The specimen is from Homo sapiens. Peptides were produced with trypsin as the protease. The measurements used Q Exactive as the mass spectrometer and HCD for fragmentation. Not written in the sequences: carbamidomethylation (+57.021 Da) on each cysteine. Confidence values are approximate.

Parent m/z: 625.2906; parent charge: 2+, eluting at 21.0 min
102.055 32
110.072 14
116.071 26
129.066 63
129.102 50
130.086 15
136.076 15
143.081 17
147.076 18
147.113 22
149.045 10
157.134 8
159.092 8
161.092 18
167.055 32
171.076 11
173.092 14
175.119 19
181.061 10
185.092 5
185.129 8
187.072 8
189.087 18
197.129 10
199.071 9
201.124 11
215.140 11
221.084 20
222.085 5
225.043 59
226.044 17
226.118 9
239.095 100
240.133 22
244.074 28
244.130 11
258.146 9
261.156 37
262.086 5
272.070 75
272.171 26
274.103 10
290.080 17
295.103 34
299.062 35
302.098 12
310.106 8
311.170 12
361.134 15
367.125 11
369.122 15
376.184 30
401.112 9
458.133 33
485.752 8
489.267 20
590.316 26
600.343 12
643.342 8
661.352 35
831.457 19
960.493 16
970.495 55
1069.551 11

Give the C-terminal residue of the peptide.
That is lysine (K).

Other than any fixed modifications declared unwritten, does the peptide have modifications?
The answer is no.

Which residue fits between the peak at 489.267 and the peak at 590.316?
The gap is 101.049, which matches threonine (T), residue mass 101.048.

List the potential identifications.
ECEGLATLDNK [0.99]

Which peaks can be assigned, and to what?
147.113 [y(1)]; 261.156 [y(2)]; 376.184 [y(3)]; 489.267 [y(4)]; 590.316 [y(5)]; 661.352 [y(6)]; 831.457 [y(8)]; 960.493 [y(9)]; 290.080 [b(2)]; 129.102 [y(1)-H2O]; 130.086 [y(1)-NH3]; 244.130 [y(2)-NH3]; 643.342 [y(6)-H2O]; 272.070 [b(2)-H2O]; 401.112 [b(3)-H2O]; 458.133 [b(4)-H2O]; 102.055 [a(1)]; 262.086 [a(2)]

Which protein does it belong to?
Terminal uridylyltransferase 7 (TUT7, Q5VYS8), residues 799 to 809.

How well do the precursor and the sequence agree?
theoretical_mz=625.2901; error=+0.8 ppm.